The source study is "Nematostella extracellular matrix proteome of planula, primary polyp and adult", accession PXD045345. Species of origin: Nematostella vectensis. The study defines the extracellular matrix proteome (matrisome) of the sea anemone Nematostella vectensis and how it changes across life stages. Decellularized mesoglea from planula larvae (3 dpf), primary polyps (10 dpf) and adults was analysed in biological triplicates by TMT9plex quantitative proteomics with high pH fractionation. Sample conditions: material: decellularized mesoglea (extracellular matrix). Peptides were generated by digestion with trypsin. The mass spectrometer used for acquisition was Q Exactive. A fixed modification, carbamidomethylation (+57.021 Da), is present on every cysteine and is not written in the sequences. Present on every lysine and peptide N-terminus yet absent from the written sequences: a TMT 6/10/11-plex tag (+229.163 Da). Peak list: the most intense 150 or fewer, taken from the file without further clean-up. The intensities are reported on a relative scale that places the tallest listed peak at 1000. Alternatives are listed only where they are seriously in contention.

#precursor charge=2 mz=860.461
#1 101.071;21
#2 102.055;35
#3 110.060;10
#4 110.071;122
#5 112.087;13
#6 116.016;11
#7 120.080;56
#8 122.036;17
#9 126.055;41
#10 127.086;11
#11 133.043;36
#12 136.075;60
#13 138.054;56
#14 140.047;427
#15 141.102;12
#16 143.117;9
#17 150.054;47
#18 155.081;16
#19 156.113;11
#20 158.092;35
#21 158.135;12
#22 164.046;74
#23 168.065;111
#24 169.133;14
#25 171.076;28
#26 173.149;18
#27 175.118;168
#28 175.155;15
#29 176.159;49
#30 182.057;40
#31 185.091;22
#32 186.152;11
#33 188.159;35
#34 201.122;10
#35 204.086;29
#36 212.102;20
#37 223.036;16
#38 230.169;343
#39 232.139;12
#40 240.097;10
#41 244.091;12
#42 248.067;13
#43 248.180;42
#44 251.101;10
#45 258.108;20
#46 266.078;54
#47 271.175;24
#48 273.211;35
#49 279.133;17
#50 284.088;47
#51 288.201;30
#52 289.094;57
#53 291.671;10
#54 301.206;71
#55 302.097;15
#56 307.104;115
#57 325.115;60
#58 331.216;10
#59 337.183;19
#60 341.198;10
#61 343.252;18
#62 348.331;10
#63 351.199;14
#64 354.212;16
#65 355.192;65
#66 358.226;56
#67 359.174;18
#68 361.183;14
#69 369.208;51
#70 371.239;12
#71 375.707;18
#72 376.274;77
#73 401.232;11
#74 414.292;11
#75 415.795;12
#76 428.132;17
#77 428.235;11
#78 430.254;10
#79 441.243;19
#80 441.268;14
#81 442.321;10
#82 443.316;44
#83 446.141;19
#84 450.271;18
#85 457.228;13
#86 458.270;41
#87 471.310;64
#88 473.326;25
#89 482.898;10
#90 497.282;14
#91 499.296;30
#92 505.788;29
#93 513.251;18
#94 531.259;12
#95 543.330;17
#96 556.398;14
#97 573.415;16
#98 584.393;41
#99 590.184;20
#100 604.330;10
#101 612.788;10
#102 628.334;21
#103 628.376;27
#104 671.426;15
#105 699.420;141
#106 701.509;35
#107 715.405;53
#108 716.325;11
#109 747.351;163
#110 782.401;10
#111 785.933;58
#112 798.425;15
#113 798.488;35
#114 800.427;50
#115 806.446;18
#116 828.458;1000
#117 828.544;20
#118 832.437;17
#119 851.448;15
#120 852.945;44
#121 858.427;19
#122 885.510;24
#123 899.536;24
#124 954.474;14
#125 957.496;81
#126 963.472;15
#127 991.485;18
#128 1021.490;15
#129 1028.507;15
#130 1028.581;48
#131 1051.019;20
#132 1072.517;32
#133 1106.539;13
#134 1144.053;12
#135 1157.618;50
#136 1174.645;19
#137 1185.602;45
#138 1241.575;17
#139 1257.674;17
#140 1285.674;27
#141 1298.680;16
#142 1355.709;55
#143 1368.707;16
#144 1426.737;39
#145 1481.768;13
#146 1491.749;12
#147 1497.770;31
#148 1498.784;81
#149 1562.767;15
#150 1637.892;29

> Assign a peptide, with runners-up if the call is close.
AGLLDVTEEQM(ox)IR
Confidence: 0.99

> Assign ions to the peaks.
precursor-CH4SO++ 828.458
cleaved tag 230.169
y1 175.118
b5 699.420
y8-CH4SO 957.496
b1 301.206
b3 471.310
b2 358.226
y12-CH4SO 1355.709
b9 1157.618
b8 1028.581
y10-CH4SO 1185.602
a3 443.316
b4 584.393
a1 273.211
E immonium 102.055
b6 798.488
y1-NH3 158.092
y9-CH4SO 1072.517
y2 288.201
y4-CH4SO 499.296
b10 1285.674
b7 899.536
y2-NH3 271.175
Q immonium 101.071
y5-CH4SO 628.334
y7-CH4SO 858.427
a10 1257.674
y11-CH4SO 1298.680
b11-CH4SO 1368.707
a5 671.426
precursor-H2O++ 851.448
y8 1021.490
a4 556.398
R-NH3 immonium 112.087
y3-CH4SO 371.239